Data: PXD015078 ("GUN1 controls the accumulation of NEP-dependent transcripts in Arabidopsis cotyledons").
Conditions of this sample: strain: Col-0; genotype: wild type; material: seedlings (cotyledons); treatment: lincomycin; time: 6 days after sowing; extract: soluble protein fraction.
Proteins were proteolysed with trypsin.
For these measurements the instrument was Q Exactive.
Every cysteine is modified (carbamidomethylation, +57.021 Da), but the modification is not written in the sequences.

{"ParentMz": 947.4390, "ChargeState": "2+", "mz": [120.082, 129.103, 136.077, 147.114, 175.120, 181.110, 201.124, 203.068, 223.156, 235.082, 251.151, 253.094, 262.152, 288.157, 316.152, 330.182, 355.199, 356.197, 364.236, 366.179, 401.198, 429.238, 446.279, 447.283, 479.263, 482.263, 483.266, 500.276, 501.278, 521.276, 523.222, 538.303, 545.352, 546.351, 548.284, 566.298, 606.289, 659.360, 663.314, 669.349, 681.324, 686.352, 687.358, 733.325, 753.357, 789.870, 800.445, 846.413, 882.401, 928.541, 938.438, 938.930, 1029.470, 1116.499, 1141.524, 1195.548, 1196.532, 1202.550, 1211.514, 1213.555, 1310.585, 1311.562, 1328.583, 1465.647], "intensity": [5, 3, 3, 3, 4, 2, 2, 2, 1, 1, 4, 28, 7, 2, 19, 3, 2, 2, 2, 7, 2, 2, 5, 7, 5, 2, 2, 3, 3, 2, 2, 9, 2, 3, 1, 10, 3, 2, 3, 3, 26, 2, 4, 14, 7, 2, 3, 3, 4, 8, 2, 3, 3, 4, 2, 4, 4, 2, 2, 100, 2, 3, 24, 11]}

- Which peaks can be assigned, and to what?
  - 175.120: y1
- 262.152: y2
- 606.289: y5
- 753.357: y6
- 882.401: y7
- 1029.470: y8
- 1116.499: y9
- 1213.555: y10
- 1328.583: y11
- 1465.647: y12
- 733.325: y12(2+)
- 789.870: y13(2+)
- 846.413: y14(2+)
- 203.068: b2
- 316.152: b3
- 429.238: b4
- 566.298: b5
- 681.324: b6
- 1141.524: b10
- 1195.548: y10-18
- 1196.532: y10-17
- 1311.562: y11-17
- 548.284: b5-18
- 663.314: b6-18
- 288.157: a3
- 538.303: a5
- 938.438: parent-18(2+)
- 938.930: parent-17(2+)
- 223.156: LH-28 internal
- 251.151: LH internal
- 253.094: HD internal
- 364.236: LLH internal
- 366.179: LHD internal
- 479.263: DLLH internal
- 120.082: Imm-F

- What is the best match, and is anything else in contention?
  SDLLHDPSFEFTNESR 99%

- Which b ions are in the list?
  b2, b3, b4, b5, b6 and b10.

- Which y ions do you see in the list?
  y1, y2, y5, y6, y7, y8, y9, y10, y11, y12, y13 and y14.

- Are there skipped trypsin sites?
  None.

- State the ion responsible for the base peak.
  What appears at m/z 1213.555 is y10, namely the last 10 residues (PSFEFTNESR), charge 1+.